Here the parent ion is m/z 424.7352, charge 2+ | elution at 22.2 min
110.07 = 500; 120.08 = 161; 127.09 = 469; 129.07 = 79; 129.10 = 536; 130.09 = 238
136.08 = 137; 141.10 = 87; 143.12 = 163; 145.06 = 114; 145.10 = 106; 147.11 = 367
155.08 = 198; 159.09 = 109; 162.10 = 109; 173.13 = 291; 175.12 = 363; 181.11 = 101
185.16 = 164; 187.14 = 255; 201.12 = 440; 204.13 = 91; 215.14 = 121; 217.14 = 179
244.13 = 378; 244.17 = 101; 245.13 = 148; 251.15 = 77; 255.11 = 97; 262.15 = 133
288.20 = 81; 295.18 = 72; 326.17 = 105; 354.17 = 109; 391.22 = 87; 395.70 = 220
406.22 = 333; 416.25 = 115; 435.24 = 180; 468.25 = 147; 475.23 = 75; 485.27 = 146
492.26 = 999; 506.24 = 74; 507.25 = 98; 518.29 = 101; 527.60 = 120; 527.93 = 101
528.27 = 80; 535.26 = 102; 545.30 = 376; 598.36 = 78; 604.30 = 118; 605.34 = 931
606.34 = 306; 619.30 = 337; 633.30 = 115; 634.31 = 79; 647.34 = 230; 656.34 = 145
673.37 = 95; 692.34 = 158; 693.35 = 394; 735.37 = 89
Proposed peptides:
#1 SGVIGPYR: 0.98
PTMs: none; Error: +0.8 ppm; Explained intensity: 25%; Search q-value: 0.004; From protein: Laminin subunit beta-1 (Lamb1, P02469); Neutral mass: 847.456 Da; Termini: one end was not made by the enzyme; Order not shown by the fragments: S1-G2, P6-Y7
Annotated peaks:
136.08: imm. Y
145.06: b2
175.12: y1
244.13: b3
435.24: y3
475.23: y4-NH3
492.26: y4
605.34: y5
656.34: b7-H2O

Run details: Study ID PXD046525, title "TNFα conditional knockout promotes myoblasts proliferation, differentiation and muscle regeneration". Sample: Mus musculus. Sample conditions: material: primary myoblasts; genotype: floxed control (Tnf flox); time: 2 days differentiation; extract: cytoplasmic protein fraction. Digestion of the proteins employed trypsin. Fragmentation by HCD; spectra measured on Orbitrap Exploris 480.